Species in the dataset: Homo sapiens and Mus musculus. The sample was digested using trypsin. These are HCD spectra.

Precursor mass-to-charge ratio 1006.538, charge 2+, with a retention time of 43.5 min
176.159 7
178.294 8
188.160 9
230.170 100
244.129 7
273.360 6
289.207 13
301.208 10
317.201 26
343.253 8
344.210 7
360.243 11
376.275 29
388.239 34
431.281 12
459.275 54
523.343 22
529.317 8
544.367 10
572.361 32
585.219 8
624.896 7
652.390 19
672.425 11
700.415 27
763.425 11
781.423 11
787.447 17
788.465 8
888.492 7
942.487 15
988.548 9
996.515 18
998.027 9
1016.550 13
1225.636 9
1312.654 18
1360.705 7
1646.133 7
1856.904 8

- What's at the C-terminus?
  K, that is, lysine.

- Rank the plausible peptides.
  [TMT6plex]-SAALQSTQSQEEFK[TMT6plex]
Estimated confidence: 0.99
Other candidates: nothing close

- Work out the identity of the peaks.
  - intact tag, 230.170
- a1, 289.207
- b1, 317.201
- a2, 360.243
- y1, 376.275
- b2, 388.239
- a3, 431.281
- b3, 459.275
- y2, 523.343
- a4, 544.367
- b4, 572.361
- y3, 652.390
- a5, 672.425
- b5, 700.415
- y4-H2O, 763.425
- y4, 781.423
- b6, 787.447
- b7, 888.492
- y6, 996.515
- precursor-NH3²⁺, 998.027
- b8, 1016.550
- y8, 1225.636
- y9, 1312.654
- b11, 1360.705

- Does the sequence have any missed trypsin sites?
  Zero.

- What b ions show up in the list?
  b1, b2, b3, b4, b5, b6, b7, b8 and b11.

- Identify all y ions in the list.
  y1, y2, y3, y4, y6, y8 and y9.